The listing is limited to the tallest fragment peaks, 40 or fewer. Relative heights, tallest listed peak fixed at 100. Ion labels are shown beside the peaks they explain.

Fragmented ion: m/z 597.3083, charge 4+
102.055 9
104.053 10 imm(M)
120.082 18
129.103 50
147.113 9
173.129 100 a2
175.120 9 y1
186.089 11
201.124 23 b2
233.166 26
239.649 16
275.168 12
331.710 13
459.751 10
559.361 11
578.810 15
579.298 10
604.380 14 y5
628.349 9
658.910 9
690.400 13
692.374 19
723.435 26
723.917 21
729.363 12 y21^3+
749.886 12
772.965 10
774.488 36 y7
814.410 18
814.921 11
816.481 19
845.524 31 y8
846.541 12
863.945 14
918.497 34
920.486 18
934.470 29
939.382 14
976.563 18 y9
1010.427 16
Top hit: SLGSANPHNM(ox)VNATMAGLTSLKR
ID confidence: 0.85
Other candidates: SLGSANPHNMVNATM(ox)AGLTSLKR (prob. 0.05)
Molecular formula: C98H168N32O33S2
Explained intensity: 33%
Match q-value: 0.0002
Protein's organism: Acididesulfobacillus acetoxydans
Measured neutral mass: 2385.204 Da

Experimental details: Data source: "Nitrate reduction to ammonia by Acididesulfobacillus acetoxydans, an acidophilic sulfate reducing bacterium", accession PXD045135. Organism: Acididesulfobacillus acetoxydans. Experimental condition: strain: DSM 29876; material: cells; medium: anoxic basal medium with glycerol and yeast extract; time: mid-exponential phase; treatment: sulfate as electron acceptor (20 mM sulfate). The proteins underwent trypsin digestion. The mass spectrometer used was Orbitrap Exploris 480, with HCD as the fragmentation method.